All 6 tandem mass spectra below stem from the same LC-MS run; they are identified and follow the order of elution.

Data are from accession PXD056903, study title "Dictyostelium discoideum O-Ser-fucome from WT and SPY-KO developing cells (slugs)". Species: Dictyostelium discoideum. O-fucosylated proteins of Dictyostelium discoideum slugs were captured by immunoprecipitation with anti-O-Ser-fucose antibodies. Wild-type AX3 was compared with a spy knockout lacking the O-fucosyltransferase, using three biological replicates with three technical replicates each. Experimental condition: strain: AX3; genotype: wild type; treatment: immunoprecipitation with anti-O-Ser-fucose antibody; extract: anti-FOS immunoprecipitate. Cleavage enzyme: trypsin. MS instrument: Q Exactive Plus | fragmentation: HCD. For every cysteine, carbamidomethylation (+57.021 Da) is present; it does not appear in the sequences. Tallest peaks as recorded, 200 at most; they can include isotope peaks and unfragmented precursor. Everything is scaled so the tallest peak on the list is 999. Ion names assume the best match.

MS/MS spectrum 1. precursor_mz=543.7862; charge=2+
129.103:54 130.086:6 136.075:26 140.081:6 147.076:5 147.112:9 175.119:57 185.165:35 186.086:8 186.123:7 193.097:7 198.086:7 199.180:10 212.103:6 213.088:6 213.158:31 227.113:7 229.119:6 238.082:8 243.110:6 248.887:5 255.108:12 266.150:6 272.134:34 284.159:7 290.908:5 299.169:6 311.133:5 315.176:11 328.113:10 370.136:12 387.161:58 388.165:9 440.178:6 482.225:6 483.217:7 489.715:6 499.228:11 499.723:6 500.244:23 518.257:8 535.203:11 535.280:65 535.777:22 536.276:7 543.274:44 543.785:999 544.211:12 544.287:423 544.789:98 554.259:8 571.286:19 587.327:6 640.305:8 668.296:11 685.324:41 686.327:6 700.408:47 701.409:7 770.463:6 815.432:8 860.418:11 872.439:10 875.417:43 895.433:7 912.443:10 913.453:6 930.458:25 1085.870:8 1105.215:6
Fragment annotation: y1 (175.119), internal-AN (186.086), internal-DI (229.119), b2-NH3 (255.108), b2 (272.134), internal-IAN (299.169), b3-NH3 (370.136), b3 (387.161), b3 iso1 (388.165), b4-H2O (482.225), b4-NH3 (483.217), b4 (500.244), precursor-NH3 2+ (535.280), precursor-NH3 2+ iso1 (535.777), precursor-NH3 2+ iso2 (536.276), precursor 2+ (543.785), precursor 2+ iso1 (544.287), precursor 2+ iso2 (544.789), b5-NH3 (554.259), b5 (571.286), y5 (587.327), b6-NH3 (668.296), b6 (685.324), b6 iso1 (686.327), y6 (700.408), y6 iso1 (701.409), y7 (815.432), b8-NH3 (895.433), b8 (912.443), b8 iso1 (913.453), y8 (930.458)
Best match: RDDIANINR
Conf.: confident, 99%
Precursor error: +0.1 ppm
From protein: Large ribosomal subunit protein eL36 (rpl36, Q55AQ9)

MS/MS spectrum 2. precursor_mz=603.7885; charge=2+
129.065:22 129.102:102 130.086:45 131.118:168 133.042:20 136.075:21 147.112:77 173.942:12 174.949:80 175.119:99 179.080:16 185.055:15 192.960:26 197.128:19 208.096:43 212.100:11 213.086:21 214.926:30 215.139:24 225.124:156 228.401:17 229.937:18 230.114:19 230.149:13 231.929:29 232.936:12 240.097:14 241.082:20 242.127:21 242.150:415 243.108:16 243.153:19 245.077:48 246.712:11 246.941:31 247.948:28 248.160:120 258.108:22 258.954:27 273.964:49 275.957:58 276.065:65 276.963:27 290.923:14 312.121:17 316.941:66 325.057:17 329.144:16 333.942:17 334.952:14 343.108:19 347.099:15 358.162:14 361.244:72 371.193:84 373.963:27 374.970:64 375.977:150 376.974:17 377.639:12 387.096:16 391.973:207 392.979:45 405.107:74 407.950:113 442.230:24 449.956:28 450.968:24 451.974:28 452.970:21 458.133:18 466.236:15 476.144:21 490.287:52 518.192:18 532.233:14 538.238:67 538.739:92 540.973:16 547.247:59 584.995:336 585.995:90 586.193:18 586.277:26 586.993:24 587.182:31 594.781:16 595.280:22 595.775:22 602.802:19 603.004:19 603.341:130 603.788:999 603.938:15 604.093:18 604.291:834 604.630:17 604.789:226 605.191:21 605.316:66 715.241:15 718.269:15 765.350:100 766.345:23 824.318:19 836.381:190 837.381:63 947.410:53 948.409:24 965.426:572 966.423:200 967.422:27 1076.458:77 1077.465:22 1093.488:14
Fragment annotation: y1-H2O (129.102), y1-NH3 (130.086), immonium C(cam) (133.042), y1 (147.112), internal-LT-H2O (197.128), internal-LT (215.139), b2-NH3 (225.124), internal-QE-CO (230.114), y2-H2O (230.149), internal-QE-H2O (240.097), b2 (242.150), b2 iso1 (243.153), internal-DE (245.077), y2 (248.160), internal-QE (258.108), internal-CD (276.065), internal-QEA (329.144), internal-DEL (358.162), y3 (361.244), b3 (371.193), internal-CDE-H2O (387.096), internal-CDE (405.107), b4 (442.230), internal-EACD (476.144), y4 (490.287), internal-CDEL (518.192), y9-H2O 2+ (538.238), y9-NH3 2+ (538.739), y9 2+ (547.247), precursor-H2O 2+ (594.781), precursor-NH3 2+ (595.280), precursor 2+ (603.788), precursor 2+ iso1 (604.291), precursor 2+ iso2 (604.789), y6 (765.350), y7 (836.381), y7 iso1 (837.381), y8-H2O (947.410), y8-H2O iso1 (948.409), y8 (965.426), y8 iso1 (966.423), y8 iso2 (967.422), y9-NH3 (1076.458), y9-NH3 iso1 (1077.465), y9 (1093.488)
Best match: IQEACDELTK
Conf.: confident, 99%
Precursor error: +2.2 ppm
From protein: ADP-ribosylation factor 1 (arfA, O00909)

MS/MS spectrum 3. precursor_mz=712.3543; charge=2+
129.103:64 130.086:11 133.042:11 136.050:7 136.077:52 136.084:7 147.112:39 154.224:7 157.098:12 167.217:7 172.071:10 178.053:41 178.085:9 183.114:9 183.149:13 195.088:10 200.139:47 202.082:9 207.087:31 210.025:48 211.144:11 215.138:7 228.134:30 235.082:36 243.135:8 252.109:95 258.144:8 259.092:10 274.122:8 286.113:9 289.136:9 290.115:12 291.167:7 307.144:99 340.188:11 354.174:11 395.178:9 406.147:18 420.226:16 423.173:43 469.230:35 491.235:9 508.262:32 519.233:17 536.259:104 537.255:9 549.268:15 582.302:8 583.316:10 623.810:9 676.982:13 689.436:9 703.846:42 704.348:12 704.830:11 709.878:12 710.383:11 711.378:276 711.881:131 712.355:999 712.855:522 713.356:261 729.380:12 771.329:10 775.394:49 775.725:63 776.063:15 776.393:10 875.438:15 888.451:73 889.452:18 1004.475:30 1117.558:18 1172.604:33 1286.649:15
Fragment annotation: y1-H2O (129.103), y1-NH3 (130.086), immonium C(cam) (133.042), y1 (147.112), internal-NG (172.071), internal-IP-CO (183.149), internal-NI-CO (200.139), internal-IP (211.144), internal-LE-CO (215.138), internal-NI (228.134), b2-NH3 (235.082), internal-LE (243.135), b2 (252.109), internal-EE (259.092), internal-IC (274.122), internal-NGN (286.113), y2-NH3 (290.115), y2 (307.144), internal-PLE (340.188), a4 (395.178), b4-NH3 (406.147), y3 (420.226), b4 (423.173), internal-PLEE (469.230), a5 (508.262), b5-NH3 (519.233), b5 (536.259), y4 (549.268), precursor-NH3 2+ (703.846), precursor-NH3 2+ iso1 (704.348), precursor 2+ (712.355), precursor 2+ iso1 (712.855), precursor 2+ iso2 (713.356), b7-NH3 (729.380), b8 (875.438), y7 (888.451), y7 iso1 (889.452), b9 (1004.475), b10 (1117.558), y10 (1172.604), y11 (1286.649)
Best match: HNGNIPLEEICK
Conf.: confident, 99%
Precursor error: +1.1 ppm
From protein: Large ribosomal subunit protein uL11 (rpl12, Q54J50)

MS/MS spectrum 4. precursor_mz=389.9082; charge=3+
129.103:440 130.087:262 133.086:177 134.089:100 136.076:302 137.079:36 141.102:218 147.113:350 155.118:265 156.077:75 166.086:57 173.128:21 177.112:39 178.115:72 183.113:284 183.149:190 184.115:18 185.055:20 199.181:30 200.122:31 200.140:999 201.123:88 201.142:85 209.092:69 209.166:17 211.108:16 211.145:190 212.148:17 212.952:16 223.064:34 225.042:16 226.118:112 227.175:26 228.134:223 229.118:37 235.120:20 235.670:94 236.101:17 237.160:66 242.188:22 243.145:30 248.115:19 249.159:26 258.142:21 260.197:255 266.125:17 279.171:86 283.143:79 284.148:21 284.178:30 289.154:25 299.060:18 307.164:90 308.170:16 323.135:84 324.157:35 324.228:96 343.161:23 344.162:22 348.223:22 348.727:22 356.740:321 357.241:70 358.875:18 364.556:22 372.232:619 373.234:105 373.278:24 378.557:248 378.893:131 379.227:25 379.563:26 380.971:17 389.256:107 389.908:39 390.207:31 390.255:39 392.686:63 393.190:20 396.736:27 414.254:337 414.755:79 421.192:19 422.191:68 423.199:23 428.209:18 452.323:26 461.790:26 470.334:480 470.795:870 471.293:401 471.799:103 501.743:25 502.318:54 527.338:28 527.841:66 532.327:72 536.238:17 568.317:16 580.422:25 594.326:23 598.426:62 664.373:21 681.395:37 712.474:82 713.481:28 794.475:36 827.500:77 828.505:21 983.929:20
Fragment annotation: y1-H2O (129.103), y1-NH3 (130.087), y1 (147.113), internal-PI-CO (183.149), internal-IL-CO (199.181), a2 (200.140), internal-LD-CO (201.123), a2 iso1 (201.142), b2-NH3 (211.108), internal-PI (211.145), internal-PI iso1 (212.148), internal-IL (227.175), b2 (228.134), internal-LD (229.118), y4 2+ (235.670), y2-H2O (242.188), internal-NK (243.145), y2 (260.197), internal-PIL (324.228), internal-LDN (343.161), y6-NH3 2+ (348.223), y6 2+ (356.740), y6 2+ iso1 (357.241), y3 (373.278), precursor 3+ (389.908), y7 2+ (414.254), y7 2+ iso1 (414.755), y4-H2O (452.323), y8-H2O 2+ (461.790), y4 (470.334), y8 2+ (470.795), y8 2+ iso1 (471.293), y8 2+ iso2 (471.799), y9 2+ (527.338), y5 (598.426), y6 (712.474), y6 iso1 (713.481), y7 (827.500), y7 iso1 (828.505)
Best match: NILDNKPILK
Conf.: confident, 99%
Precursor error: +0.4 ppm
From protein: Nuclear pore complex protein DDB_G0274915 (DDB_G0274915, Q555D2)

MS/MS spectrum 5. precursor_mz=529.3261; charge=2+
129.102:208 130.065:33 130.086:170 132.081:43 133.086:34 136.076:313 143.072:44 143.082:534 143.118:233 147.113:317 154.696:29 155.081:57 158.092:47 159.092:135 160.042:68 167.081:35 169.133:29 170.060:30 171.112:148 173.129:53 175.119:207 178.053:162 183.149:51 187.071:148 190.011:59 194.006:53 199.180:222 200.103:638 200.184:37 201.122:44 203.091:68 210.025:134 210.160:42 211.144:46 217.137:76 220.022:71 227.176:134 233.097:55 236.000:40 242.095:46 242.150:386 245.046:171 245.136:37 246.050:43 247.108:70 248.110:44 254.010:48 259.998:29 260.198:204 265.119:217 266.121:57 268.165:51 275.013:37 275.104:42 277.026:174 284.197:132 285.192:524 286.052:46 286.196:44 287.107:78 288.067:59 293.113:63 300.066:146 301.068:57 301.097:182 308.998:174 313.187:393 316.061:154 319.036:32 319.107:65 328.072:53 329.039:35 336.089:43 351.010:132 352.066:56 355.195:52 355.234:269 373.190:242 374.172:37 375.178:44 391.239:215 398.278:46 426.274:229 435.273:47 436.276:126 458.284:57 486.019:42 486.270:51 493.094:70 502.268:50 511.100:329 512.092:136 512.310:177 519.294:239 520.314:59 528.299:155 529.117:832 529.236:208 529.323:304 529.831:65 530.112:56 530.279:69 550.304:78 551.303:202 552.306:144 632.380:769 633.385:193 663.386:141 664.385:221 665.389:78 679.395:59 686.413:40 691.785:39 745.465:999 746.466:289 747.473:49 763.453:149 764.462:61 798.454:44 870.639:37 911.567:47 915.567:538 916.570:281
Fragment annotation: y1-H2O (129.102), y1-NH3 (130.086), b2 (143.082), y1 (147.113), b3 (200.103), internal-AGL (242.150), y2 (260.198), internal-GLI (284.197), a4 (285.192), a4 iso1 (286.196), b4 (313.187), internal-ILQ (355.234), internal-LQM (373.190), y3 (391.239), a5 (398.278), b5 (426.274), y8 2+ (458.284), internal-ILQM (486.270), y4-NH3 (502.268), y4 (519.294), precursor-H2O 2+ (520.314), precursor 2+ (529.323), y5 (632.380), y5 iso1 (633.385), y6 (745.465), y6 iso1 (746.466), y6 iso2 (747.473), b8 (798.454), y8 (915.567), y8 iso1 (916.570)
Best match: AAGLILQMIK
Conf.: confident, 99%
Precursor error: +1.0 ppm
From protein: RuvB-like helicase 2 (rvb2, Q54UW5)

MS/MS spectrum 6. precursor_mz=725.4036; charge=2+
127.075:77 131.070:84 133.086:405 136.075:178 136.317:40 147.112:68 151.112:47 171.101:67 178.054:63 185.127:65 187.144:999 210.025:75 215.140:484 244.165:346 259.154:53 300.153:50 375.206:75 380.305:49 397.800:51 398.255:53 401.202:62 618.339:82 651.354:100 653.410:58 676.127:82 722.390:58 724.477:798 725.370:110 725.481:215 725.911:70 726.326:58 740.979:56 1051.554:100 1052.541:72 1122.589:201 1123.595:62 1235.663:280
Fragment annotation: immonium Y (136.075), y1 (147.112), internal-IA (185.127), a2 (187.144), b2 (215.140), y2 (244.165), internal-IAD (300.153), y3 (375.206), internal-IADT (401.202), y11 2+ (618.339), y5 (651.354), y6 (722.390), y9 (1051.554), y10 (1122.589), y10 iso1 (1123.595), y11 (1235.663)
Best match: TIIADTLAYLMPK
Conf.: confident, 99%
Precursor error: -1.5 ppm
From protein: Putative uncharacterized protein DDB_G0287517 (DDB_G0287517, Q54K93)